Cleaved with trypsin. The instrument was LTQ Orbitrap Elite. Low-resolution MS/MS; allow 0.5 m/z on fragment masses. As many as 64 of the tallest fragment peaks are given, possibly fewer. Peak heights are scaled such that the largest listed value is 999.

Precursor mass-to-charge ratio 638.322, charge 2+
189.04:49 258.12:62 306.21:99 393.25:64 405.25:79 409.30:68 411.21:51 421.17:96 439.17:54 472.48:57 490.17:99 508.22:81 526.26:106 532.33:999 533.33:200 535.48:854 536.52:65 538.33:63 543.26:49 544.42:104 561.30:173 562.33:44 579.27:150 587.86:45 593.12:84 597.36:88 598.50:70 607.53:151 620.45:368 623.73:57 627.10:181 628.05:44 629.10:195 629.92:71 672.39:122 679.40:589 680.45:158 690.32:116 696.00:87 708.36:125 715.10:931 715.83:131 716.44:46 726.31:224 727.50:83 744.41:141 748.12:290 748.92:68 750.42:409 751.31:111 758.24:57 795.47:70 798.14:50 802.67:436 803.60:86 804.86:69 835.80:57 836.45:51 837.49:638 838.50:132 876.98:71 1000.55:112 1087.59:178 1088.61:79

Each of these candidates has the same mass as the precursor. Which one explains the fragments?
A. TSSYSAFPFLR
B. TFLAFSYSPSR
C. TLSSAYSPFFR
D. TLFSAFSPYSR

A, TSSYSAFPFLR.

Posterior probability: 99%
Peak annotations: 532.33 y4, 535.48 y9-H2O^2+, 837.49 y7, 679.40 y5, 750.42 y6, 726.31 b7-H2O, 533.33 y4 isotope, 1087.59 y9, 680.45 y5 isotope, 579.27 b6-H2O, 744.41 b7, 838.50 y7 isotope, 1000.55 y8, 751.31 y6 isotope, 526.26 b5, 544.42 y9^2+, 421.17 b4-H2O, 597.36 b6, 727.50 b7-H2O isotope, 508.22 b5-H2O, 1088.61 y9 isotope, 258.12 b3-H2O, 439.17 b4, 411.21 a4, 189.04 b2, 716.44 a7, 587.86 y10^2+